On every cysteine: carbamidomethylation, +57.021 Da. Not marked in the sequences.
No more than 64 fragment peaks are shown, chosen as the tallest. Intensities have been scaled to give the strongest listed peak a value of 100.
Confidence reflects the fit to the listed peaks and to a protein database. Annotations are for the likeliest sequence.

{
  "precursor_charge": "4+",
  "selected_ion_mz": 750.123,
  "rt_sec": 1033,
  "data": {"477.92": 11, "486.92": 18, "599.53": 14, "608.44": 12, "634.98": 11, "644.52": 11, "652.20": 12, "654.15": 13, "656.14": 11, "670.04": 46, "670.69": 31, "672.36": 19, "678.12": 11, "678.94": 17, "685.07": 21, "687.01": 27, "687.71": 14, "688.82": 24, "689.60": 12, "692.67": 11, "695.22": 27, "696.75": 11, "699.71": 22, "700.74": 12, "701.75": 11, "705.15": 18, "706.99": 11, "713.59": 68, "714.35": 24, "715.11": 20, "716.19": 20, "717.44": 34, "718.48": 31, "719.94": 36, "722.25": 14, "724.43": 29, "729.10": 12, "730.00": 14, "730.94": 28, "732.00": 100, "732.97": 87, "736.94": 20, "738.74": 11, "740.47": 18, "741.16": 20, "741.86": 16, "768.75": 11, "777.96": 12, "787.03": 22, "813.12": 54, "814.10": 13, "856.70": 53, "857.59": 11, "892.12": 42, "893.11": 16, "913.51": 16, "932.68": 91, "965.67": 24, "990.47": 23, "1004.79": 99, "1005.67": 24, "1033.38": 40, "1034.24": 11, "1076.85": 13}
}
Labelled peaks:
644.52	y7
713.59	y17^2+
813.12	y20^2+
856.70	y21^2+
892.12	y22^2+
1004.79	y25^2+
670.04	y25^3+
1033.38	y26^2+
1076.85	y27^2+
672.36	b8
990.47	b12
608.44	b15^2+
787.03	b20^2+
Candidate peptides:
1. RAASSAGASSSGPGAASGAAGGASPLQGGGGSGKPAK (90%)
Mods: none
Molecular formula: C120H201N43O47
Explained intensity: 31%
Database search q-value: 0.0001
Protein's organism: Chlamydomonas reinhardtii
Neutral mass: 2996.463 Da
Order taken from the database: R1-A8, P13-A15, G18-A20, G21-G30, G31-K37

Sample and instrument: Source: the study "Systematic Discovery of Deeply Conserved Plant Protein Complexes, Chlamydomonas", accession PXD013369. The specimen is from Chlamydomonas reinhardtii. Sample conditions: run type: fraction series; material: whole cells; fraction: 50. Protein digestion was performed with trypsin. Fragmented using CID. Fragment m/z values are accurate only to about 0.5.